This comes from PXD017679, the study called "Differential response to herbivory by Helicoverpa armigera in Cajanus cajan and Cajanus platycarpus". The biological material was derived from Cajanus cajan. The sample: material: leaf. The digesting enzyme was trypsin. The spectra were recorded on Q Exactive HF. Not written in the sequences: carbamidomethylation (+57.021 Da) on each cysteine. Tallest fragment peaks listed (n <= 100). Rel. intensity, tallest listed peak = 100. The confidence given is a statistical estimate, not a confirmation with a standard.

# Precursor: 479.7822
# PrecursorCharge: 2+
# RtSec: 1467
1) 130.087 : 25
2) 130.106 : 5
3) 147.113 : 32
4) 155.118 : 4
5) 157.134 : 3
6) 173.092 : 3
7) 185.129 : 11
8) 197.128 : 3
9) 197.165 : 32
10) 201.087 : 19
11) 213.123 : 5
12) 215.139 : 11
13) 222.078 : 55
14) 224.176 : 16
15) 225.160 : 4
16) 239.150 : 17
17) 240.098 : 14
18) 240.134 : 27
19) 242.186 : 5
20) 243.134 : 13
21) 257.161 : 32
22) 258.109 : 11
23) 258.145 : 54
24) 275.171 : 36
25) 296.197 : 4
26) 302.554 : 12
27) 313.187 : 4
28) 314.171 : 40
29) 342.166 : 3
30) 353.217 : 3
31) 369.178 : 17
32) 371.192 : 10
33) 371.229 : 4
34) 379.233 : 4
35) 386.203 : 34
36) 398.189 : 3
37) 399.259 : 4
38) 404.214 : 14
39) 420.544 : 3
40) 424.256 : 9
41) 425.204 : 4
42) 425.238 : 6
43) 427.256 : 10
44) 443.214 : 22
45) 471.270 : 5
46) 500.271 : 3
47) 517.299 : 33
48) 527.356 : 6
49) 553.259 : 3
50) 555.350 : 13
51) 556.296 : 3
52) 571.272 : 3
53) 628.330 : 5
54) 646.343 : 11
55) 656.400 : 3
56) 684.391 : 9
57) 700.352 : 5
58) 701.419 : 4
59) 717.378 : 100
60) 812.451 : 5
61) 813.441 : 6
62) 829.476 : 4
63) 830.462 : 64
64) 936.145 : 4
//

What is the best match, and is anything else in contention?
KLAEIEQK - 99%

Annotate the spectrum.
130.087 y1-NH3, 147.113 y1, 157.134 LA-CO internal, 173.092 AE-CO internal, 185.129 LA internal, 201.087 AE internal, 213.123 b4-NH3++, 215.139 EI-CO internal, 224.176 b2-H2O, 225.160 b2-NH3, 240.098 EQ-H2O internal, 242.186 b2, 243.134 EI internal, 257.161 y2-H2O, 258.109 EQ internal, 258.145 y2-NH3, 275.171 y2, 296.197 b3-NH3, 314.171 LAE internal, 371.192 IEQ internal, 386.203 y3-H2O, 404.214 y3, 424.256 b4-H2O, 425.238 b4-NH3, 427.256 LAEI internal, 443.214 AEIE internal, 471.270 precursor-NH3++, 500.271 y4-NH3, 517.299 y4, 527.356 a5, 555.350 b5, 628.330 y5-H2O, 646.343 y5, 656.400 a6, 684.391 b6, 700.352 y6-NH3, 717.378 y6, 812.451 b7, 813.441 y7-NH3, 830.462 y7

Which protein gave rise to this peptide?
Lipoxygenase (KK1_013810, A0A151SUB3), residues 2177 to 2184.

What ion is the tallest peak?
m/z 717.378 is assigned as y6, that is, the last 6 residues (AEIEQK), charge 1+.